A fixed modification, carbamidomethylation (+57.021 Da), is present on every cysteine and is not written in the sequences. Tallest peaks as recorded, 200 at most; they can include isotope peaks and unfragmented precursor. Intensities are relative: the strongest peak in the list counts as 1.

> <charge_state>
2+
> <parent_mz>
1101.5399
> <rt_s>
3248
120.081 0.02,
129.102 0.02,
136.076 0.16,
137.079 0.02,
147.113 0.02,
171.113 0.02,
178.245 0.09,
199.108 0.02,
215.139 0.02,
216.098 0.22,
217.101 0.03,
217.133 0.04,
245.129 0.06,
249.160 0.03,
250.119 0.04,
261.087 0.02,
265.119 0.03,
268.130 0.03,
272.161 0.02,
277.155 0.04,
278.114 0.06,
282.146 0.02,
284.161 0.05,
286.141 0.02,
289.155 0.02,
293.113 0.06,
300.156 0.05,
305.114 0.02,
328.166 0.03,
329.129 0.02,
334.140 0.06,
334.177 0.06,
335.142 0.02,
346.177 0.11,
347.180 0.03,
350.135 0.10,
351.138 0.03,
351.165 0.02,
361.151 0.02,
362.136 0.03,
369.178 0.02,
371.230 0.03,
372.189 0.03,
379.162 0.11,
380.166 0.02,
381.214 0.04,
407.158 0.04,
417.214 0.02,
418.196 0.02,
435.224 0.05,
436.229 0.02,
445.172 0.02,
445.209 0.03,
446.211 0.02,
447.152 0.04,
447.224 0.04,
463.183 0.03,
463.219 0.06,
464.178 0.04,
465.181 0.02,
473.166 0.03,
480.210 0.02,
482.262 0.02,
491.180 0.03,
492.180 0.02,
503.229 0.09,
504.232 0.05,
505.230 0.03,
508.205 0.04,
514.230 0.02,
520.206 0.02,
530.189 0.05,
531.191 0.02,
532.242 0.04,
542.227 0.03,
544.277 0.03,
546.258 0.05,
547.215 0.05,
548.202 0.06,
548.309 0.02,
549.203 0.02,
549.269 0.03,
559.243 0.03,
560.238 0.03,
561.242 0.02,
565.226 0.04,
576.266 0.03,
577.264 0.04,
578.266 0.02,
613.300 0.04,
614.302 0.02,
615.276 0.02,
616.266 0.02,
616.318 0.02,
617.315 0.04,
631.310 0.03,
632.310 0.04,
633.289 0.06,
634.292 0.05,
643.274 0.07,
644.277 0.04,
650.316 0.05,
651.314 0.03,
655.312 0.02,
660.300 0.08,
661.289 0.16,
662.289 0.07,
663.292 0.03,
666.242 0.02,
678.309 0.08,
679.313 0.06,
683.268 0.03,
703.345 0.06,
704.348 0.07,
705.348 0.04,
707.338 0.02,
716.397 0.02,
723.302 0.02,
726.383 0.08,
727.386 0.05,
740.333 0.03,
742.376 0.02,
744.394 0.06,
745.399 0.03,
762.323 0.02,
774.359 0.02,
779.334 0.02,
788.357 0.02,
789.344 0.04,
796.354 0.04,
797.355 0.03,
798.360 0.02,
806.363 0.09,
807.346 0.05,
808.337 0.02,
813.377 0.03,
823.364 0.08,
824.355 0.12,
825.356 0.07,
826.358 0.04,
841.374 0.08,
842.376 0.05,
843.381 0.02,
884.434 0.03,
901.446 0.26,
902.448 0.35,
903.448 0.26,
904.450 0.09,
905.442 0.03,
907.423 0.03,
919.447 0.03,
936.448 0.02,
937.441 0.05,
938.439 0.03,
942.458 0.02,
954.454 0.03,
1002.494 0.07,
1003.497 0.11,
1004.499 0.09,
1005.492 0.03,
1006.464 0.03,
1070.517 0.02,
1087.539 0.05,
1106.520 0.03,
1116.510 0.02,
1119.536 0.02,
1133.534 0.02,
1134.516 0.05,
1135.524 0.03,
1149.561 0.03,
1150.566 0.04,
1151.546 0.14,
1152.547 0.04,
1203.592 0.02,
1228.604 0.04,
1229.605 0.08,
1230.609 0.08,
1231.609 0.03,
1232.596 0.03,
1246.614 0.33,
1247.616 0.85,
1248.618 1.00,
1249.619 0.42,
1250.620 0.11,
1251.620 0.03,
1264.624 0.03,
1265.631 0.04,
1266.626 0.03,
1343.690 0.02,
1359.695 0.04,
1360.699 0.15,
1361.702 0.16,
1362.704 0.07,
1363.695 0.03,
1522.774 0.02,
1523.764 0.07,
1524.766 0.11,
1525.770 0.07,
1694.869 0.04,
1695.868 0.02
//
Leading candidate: no reliable match

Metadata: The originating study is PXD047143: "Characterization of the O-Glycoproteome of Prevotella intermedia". The biological material was derived from Prevotella intermedia ATCC 25611 = DSM 20706. The peptides result from digestion with trypsin. Tandem mass spectra were obtained on Orbitrap Fusion Lumos.